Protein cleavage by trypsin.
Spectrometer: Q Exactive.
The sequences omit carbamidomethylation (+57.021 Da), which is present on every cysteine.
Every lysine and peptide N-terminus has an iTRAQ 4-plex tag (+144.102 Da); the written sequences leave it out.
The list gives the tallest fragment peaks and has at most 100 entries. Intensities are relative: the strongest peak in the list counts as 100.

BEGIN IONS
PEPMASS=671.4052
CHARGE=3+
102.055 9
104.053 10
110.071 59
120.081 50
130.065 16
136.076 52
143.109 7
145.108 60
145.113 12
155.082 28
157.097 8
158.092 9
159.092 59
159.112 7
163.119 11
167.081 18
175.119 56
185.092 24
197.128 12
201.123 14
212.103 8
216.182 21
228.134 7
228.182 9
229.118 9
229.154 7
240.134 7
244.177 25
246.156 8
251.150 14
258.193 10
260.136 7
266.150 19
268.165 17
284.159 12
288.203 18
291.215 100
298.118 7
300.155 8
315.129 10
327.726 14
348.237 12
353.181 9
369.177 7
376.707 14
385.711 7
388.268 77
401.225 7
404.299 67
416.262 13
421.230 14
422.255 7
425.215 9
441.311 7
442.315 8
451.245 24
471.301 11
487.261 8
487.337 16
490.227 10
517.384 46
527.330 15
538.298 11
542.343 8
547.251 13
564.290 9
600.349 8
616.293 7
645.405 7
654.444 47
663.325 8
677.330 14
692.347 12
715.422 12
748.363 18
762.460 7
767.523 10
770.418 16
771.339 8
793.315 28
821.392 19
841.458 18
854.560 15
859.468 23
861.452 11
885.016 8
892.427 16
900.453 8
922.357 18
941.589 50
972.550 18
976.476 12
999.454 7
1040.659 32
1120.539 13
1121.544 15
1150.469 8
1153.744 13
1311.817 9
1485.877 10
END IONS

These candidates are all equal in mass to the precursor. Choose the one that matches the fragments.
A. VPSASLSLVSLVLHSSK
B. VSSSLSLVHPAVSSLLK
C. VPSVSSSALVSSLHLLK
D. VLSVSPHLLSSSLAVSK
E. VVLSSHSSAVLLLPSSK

C

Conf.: 99%
Identified fragments: Imm-H 110.071, whole tag 145.108, a1 216.182, b1 244.177, internal PSV-H2O 266.150, internal PSV 284.159, y1 291.215, y4++ 327.726, y2 404.299, internal SSLH 425.215, y7++ 471.301, y3 517.384, b4 527.330, y4 654.444, y5 767.523, b7-H2O 770.418, b8-H2O 841.458, y6 854.560, b8 859.468, y16++ 885.016, y7 941.589, b9 972.550, y8 1040.659, y9 1153.744, y11 1311.817, y13 1485.877